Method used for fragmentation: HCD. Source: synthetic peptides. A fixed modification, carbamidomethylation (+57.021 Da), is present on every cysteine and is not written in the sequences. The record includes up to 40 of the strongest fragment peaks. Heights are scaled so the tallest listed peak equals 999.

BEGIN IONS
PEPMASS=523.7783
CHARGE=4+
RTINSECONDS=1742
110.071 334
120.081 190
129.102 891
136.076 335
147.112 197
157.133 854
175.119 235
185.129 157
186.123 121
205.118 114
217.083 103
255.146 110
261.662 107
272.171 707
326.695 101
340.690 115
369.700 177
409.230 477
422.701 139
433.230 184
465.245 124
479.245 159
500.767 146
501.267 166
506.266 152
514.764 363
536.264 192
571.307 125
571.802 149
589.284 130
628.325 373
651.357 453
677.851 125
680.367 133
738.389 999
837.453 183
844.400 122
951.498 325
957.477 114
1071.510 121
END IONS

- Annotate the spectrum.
  immonium H 110.071, immonium Y 136.076, a2 157.133, y1 175.119, b2 185.129, y3 2+ 205.118, int. SE 217.083, y2-NH3 255.146, y4 2+ 261.662, y2 272.171, b6 2+ 340.690, y6 2+ 369.700, y3 409.230, b8 2+ 433.230, b9 2+ 514.764, b10 2+ 571.307, b11 2+ 628.325, y5 651.357, b12 2+ 677.851, b6 680.367, y6 738.389, y7 837.453, y8 951.498

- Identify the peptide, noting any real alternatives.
  AIKTEHANYLNVSELHPR (confident, 99%)

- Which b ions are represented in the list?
  b2, b6, b8, b9, b10, b11 and b12.

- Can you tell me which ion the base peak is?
  At m/z 738.389: y6, corresponding to the last 6 residues (SELHPR), charge 1+.

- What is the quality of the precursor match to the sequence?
  Error in ppm: -1.0 (calculated m/z 523.7788).